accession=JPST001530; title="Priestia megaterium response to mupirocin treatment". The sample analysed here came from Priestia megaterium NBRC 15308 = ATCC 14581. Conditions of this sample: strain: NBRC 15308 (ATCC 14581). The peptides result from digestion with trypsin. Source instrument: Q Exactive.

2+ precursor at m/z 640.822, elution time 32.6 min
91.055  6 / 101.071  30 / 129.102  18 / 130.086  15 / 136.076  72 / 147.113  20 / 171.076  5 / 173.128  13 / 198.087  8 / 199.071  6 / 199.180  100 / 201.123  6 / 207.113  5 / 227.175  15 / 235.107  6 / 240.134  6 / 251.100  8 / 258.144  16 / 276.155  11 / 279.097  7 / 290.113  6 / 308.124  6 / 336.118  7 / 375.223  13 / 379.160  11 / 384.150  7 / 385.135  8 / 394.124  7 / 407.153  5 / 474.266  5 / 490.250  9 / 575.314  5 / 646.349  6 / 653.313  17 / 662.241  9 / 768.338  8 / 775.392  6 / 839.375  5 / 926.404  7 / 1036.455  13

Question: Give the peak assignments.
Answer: immonium Q = 101.071; y1-H2O = 129.102; y1-NH3 = 130.086; immonium Y = 136.076; y1 = 147.113; a2 = 199.180; b2 = 227.175; int DY-CO = 251.100; y2-H2O = 258.144; y2 = 276.155; int DY = 279.097; y3 = 375.223; int DYD = 394.124; y4 = 490.250; y5 = 653.313; y6 = 768.338; y7 = 839.375; y8 = 926.404; y9-H2O = 1036.455

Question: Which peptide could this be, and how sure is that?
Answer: LIQSADYDVEK, confident, 99%

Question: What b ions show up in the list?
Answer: b2.